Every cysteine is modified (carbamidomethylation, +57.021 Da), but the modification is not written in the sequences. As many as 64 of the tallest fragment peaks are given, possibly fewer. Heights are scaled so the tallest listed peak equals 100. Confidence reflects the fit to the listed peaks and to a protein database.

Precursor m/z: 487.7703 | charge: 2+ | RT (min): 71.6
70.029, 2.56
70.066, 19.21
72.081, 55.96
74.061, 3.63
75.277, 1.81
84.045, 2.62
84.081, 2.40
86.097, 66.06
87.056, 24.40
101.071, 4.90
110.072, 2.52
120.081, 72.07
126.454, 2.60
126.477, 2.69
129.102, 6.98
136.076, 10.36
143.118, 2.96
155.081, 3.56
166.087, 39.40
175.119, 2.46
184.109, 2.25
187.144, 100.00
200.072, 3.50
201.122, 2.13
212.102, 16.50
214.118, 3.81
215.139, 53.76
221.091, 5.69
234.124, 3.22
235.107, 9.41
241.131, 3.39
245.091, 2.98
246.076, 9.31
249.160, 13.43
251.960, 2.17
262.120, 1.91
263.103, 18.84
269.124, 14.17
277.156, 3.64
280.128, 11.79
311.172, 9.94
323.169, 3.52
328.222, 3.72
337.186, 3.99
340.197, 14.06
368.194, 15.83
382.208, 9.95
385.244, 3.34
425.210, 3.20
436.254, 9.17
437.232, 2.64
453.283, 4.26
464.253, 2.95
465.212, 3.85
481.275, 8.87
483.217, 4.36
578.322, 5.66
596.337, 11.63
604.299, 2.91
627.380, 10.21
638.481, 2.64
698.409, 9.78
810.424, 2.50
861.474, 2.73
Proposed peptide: TLIGPNVNF
Est. probability: 0.99
Alternative assignments: none
Molecular formula: C45H71N11O13
Calculated mass: 973.5233 Da
Precursor error: +2.8 ppm
Share of listed intensity explained: 75%
Protein match: Maltose/galactoside acetyltransferase domain-containing protein (SMACR_08658, A0A8S8ZKL0)
Residues: 138-146
Species: Sordaria macrospora
Cleavage: one end was not made by the enzyme
Order not fixed by the main ion series: T1-L2, P5-N6
Fragment ions: [(70.066, "imm. P"), (72.081, "imm. V"), (74.061, "a1"), (86.097, "imm. L/I"), (87.056, "imm. N"), (120.081, "imm. F"), (155.081, "int(GP)"), (166.087, "y1"), (184.109, "int(PN-CO)"), (187.144, "a2"), (212.102, "int(PN)"), (214.118, "int(NV)"), (215.139, "b2"), (262.120, "y2-H2O"), (263.103, "y2-NH3"), (269.124, "int(GPN)"), (280.128, "y2"), (311.172, "int(PNV)"), (328.222, "b3"), (368.194, "int(GPNV)"), (382.208, "int(IGPN)"), (385.244, "b4"), (425.210, "int(PNVN)"), (578.322, "b6-H2O"), (596.337, "b6")]

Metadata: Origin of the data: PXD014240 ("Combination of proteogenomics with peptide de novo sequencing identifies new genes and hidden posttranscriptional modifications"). Sample species: Sordaria macrospora. Proteolysis: trypsin.